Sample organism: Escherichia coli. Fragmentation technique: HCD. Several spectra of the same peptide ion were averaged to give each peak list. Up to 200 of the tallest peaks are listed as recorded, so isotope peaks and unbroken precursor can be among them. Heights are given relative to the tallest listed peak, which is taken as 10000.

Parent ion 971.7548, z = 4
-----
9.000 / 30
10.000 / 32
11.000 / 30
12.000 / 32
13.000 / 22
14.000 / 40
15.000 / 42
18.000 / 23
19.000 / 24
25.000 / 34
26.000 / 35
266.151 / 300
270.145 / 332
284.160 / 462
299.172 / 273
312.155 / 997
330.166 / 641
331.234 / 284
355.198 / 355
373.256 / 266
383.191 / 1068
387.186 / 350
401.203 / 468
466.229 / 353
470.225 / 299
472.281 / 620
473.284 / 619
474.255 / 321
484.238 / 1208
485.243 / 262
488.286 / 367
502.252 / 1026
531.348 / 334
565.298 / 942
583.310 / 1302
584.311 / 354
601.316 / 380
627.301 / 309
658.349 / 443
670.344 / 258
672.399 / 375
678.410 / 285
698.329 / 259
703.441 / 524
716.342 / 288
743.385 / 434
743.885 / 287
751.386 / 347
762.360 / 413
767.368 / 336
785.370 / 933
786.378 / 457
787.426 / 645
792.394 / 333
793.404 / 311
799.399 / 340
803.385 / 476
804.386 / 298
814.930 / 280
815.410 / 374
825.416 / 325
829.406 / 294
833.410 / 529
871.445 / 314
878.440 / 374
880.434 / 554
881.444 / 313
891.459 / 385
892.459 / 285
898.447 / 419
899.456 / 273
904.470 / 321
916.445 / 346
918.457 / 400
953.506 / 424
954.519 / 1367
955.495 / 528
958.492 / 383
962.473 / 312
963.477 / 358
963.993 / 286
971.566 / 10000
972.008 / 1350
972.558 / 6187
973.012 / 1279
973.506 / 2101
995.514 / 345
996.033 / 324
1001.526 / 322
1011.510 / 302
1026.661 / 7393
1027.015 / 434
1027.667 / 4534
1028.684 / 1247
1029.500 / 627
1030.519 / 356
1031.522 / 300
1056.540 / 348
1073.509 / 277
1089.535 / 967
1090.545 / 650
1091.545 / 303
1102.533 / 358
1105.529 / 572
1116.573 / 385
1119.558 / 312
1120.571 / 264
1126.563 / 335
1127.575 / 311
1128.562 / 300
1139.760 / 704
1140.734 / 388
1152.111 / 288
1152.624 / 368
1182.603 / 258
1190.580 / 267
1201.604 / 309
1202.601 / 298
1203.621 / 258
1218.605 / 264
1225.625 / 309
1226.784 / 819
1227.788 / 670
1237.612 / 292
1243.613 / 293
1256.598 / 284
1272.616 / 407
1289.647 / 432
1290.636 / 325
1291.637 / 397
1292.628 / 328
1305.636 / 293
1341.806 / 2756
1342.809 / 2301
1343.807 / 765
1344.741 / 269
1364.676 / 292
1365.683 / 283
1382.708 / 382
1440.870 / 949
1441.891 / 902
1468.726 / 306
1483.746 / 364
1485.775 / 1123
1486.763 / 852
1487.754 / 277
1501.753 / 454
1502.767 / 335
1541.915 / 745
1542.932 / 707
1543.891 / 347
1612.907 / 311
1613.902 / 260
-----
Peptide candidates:
* STVLM[Oxidation]DGIPVPFAPYGQPQLSLAPVSLGNMDAIDVVR | strong, 90%
Formula: C174H279N43O53S2
Intensity explained: 13%
Source protein: Fe(3+) dicitrate transport protein FecA (fecA, P13036)
Protein positions: 193-229
Order not shown by the fragments: S1-I8, P9-V10, F12-A23, P24-V25, S26-L27, G28-N29, A32-I33, V35-R37
Explained peaks:
| m/z | ion |
|---|---|
| 373.256 | y3 |
| 488.286 | y4 |
| 672.399 | y6 |
| 787.426 | y7 |
| 918.457 | y8 |
| 1089.535 | y10 |
| 1289.647 | y12 |
| 1485.775 | y14 |
| 743.385 | y14++ |
| 833.410 | b8 |
| 1029.500 | b10 |
| 1126.563 | b11 |
| 1272.616 | y12-NH3 |
| 1468.726 | y14-NH3 |
| 270.145 | b3-H2O |
| 815.410 | b8-H2O |
| 1011.510 | b10-H2O |
| 1001.526 | a10 |
| 743.885 | y14++ 13C |
| 1030.519 | b10 13C |
| 1031.522 | b10 13C2 |
| 1090.545 | y10 13C |
| 1091.545 | y10 13C2 |
| 1127.575 | b11 13C |
| 1128.562 | b11 13C2 |
| 1290.636 | y12 13C |
| 1291.637 | y12 13C2 |
| 1292.628 | y12 13C3 |
| 1486.763 | y14 13C |
| 1487.754 | y14 13C2 |